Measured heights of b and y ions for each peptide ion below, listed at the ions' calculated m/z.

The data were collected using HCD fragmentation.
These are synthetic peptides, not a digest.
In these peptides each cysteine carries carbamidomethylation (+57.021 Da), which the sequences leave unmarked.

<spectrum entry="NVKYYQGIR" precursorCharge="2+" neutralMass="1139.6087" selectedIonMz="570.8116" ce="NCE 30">
<peak_mz>175.119 214.119 342.214 345.224 464.256 473.283 505.277 513.790 636.346 668.340 799.410</peak_mz>
<height>9.0 2.0 8.0 10.0 5.0 8.0 5.0 6.0 26.0 2.0 100.0</height>
<label>"y1" "b2" "b3" "y3" "y7++" "y4" "b4" "y8++" "y5" "b5" "y6"</label>
</spectrum>

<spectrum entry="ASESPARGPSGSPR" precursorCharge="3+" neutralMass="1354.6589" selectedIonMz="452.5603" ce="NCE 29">
<peak_mz>159.076 288.119 375.151 442.738 491.265 534.781 599.302 600.310 642.818</peak_mz>
<height>12.0 1.0 2.0 8.0 100.0 92.0 65.0 5.0 27.0</height>
<label>"b2" "b3" "b4" "y9++" "y10++" "y11++" "y12++" "y6" "y13++"</label>
</spectrum>

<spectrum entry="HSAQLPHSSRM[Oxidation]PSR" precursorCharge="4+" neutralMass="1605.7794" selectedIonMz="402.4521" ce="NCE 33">
<peak_mz>175.119 212.601 225.098 296.135 325.159 357.510 359.204 375.190 386.198 418.706 424.194 473.230 478.230 487.235 506.239 535.762 537.278 592.304 634.331 656.333</peak_mz>
<height>18.9 8.1 40.6 18.9 10.8 16.2 24.3 2.7 5.4 27.0 100.0 5.4 2.7 35.1 2.7 75.7 40.6 10.8 2.7 8.1</height>
<label>"y1" "b4++" "b2" "b3" "y8+++" "y9+++" "y3" "y6++" "b7++" "y7++" "b4" "b9++" "b13+++" "y8++" "y4" "y9++" "b5" "y10++" "b6" "y11++"</label>
</spectrum>

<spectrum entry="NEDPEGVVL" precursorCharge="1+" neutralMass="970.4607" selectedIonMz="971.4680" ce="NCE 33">
<peak_mz>231.170 244.093 359.120 456.173 585.215 613.356 642.237 741.305 840.373</peak_mz>
<height>14.0 62.0 71.0 10.0 8.0 44.0 33.0 100.0 18.0</height>
<label>"y2" "b2" "b3" "b4" "b5" "y6" "b6" "b7" "b8"</label>
</spectrum>

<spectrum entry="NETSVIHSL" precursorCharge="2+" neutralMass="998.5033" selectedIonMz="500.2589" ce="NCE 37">
<peak_mz>110.071 132.102 219.134 244.093 345.140 356.193 469.277 568.345 655.377 756.425</peak_mz>
<height>88.0 9.0 17.0 34.0 5.0 100.0 30.0 10.0 22.0 12.0</height>
<label>"imm H" "y1" "y2" "b2" "b3" "y3" "y4" "y5" "y6" "y7"</label>
</spectrum>

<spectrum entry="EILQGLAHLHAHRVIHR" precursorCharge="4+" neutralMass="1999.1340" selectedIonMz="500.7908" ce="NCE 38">
<peak_mz>175.119 243.134 312.178 342.534 409.249 425.262 425.915 444.767 449.594 487.288 506.296 513.297 524.330 569.839 638.368 673.887 730.429 758.940 822.969</peak_mz>
<height>84.0 15.0 7.0 2.0 12.0 4.0 37.0 29.0 19.0 4.0 25.0 91.0 12.0 100.0 67.0 63.0 12.0 63.0 9.0</height>
<label>"y1" "b2" "y2" "y8+++" "y6++" "y3" "y10+++" "y7++" "y11+++" "y12+++" "y13+++" "y8++" "y4" "y9++" "y10++" "y11++" "y12++" "y13++" "y14++"</label>
</spectrum>

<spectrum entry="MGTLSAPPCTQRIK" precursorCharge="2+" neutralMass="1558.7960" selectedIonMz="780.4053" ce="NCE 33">
<peak_mz>147.113 189.069 290.117 403.201 416.298 451.747 490.233 500.274 535.792 561.270 579.308 635.850 645.404 714.885 805.435 902.488 999.540 1070.578 1157.609 1270.694 1428.763</peak_mz>
<height>3.0 3.0 17.0 1.0 1.0 3.0 1.0 39.0 2.0 2.0 3.0 1.0 2.0 1.0 3.0 16.0 100.0 19.0 28.0 3.0 1.0</height>
<label>"y1" "b2" "b3" "b4" "y3" "y7++" "b5" "y8++" "y9++" "b6" "y10++" "y11++" "y5" "y13++" "y6" "y7" "y8" "y9" "y10" "y11" "y13"</label>
</spectrum>